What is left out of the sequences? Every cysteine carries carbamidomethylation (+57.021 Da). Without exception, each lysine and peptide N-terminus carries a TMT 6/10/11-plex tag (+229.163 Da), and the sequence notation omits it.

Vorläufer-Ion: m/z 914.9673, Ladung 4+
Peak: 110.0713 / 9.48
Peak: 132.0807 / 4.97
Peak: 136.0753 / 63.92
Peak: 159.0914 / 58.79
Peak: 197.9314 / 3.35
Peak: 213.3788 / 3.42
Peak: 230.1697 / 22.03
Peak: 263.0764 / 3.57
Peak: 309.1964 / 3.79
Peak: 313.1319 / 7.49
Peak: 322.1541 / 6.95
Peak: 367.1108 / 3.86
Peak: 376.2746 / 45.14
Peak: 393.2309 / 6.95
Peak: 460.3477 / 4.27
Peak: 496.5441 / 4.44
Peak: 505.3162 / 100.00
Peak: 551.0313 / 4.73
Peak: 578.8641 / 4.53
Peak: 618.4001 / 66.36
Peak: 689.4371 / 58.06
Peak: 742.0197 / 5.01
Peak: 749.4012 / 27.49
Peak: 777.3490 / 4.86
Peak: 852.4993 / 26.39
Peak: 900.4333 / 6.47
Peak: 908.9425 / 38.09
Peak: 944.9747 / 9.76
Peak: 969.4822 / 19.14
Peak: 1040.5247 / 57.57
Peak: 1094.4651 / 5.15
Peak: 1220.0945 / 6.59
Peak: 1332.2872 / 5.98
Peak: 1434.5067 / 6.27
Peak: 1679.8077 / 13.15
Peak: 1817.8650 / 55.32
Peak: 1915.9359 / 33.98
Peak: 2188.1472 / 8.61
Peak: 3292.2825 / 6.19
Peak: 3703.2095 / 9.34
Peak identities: 505.32 is y2, 618.40 is y3, 136.08 is imm(Y), 159.09 is imm(W), 689.44 is y4, 1040.52 is b7, 376.27 is y1, 908.94 is b15 2+, 1915.94 is b16, 749.40 is b4, 852.50 is y5, 230.17 is tag ion, 969.48 is b6, 1679.81 is b14, 110.07 is imm(H), 393.23 is b1, 1220.09 is b21-NH3 2+
Call: YLNEYGAPDAGGLEHVPLGWSYWYALEK (confidence 90%)
Chemical formula: C168[13C]8H248N36[15N]2O47
Mass error: +0.2 ppm
Bond coverage: 12 of 27
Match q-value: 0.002
Protein: N-acetylglucosamine-6-sulfatase (GNS, P15586)
Measured neutral mass: 3655.840 Da
Order taken from the database: L2-E4, Y5-G6, P8-E14, P17-W23

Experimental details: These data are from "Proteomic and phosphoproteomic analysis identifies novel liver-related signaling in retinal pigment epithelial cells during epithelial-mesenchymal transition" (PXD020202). The analysed material came from Homo sapiens. Recorded for this sample: strain: hiPSC-derived retinal pigment epithelium (from IMR-90 fibroblast iPSCs); material: cells. Proteolysis was carried out with trypsin. Run on Q Exactive. Multiply charged fragments may be listed at their singly charged m/z, since the data were charge-deconvoluted.